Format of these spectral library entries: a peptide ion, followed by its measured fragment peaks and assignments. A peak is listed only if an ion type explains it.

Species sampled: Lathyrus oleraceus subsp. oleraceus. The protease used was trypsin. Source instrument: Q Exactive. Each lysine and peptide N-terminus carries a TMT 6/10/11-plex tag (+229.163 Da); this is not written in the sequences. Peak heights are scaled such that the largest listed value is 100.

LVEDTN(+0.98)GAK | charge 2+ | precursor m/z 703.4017
m_z=201.12 | int=1 | ann=internal-VE-CO
m_z=229.12 | int=1 | ann=internal-VE
m_z=230.17 | int=100 | ann=intact tag
m_z=315.26 | int=27 | ann=a1
m_z=343.25 | int=46 | ann=b1
m_z=376.28 | int=24 | ann=y1
m_z=414.33 | int=6 | ann=a2
m_z=442.32 | int=21 | ann=b2
m_z=447.31 | int=5 | ann=y2
m_z=504.33 | int=52 | ann=y3
m_z=543.37 | int=3 | ann=a3
m_z=571.37 | int=12 | ann=b3
m_z=619.36 | int=6 | ann=y4
m_z=686.39 | int=30 | ann=b4
m_z=720.41 | int=20 | ann=y5
m_z=759.45 | int=2 | ann=a5
m_z=787.44 | int=3 | ann=b5
m_z=835.44 | int=8 | ann=y6
m_z=884.45 | int=1 | ann=b6-H2O
m_z=902.47 | int=24 | ann=b6
m_z=946.47 | int=2 | ann=y7-H2O
m_z=959.49 | int=8 | ann=b7
m_z=964.48 | int=9 | ann=y7
m_z=1002.53 | int=2 | ann=a8
m_z=1030.53 | int=6 | ann=b8
m_z=1063.55 | int=11 | ann=y8
m_z=1405.80 | int=45 | ann=parent
Match confidence: confident